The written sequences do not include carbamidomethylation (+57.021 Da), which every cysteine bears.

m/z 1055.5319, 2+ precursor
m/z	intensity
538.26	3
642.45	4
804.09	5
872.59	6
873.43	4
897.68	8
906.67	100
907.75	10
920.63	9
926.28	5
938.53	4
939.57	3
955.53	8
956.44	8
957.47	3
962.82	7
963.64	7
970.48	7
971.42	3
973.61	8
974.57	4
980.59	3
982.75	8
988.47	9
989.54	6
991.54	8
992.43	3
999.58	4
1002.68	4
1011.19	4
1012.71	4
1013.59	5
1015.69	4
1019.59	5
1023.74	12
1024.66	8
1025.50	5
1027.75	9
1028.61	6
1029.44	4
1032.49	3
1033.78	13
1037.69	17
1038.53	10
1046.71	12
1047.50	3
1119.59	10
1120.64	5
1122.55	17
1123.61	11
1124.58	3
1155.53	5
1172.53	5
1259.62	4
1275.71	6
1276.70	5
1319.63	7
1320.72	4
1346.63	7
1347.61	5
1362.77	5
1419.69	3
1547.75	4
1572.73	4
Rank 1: ISSTDFLSHPFGIAVFEDK
Certainty: strong, 90%
Share of listed intensity explained: 21%
Observed mass: 2109.049 Da
Termini: one end was not made by the enzyme
Order not shown by the fragments: I1-S2, S3-L7, P10-V15, F16-D18
Assigned peaks: y(4)+ 538.26, y(17)++ 955.53, b(9)-H2O+ 970.48, b(9)-H2O+ M+1 971.42, b(18)++ 982.75, b(9)+ 988.47, b(9)+ M+1 989.54, precursor-H2O++ 1046.71, y(10)+ 1122.55, y(10)+ M+1 1123.61, y(11)+ 1259.62, y(12)+ 1346.63, y(12)+ M+1 1347.61, b(15)+ 1572.73

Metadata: Spectra were recorded on Orbitrap Fusion ETD using CID fragmentation. Low-resolution MS/MS; allow 0.5 m/z on fragment masses. Sample: chemically synthesised peptides.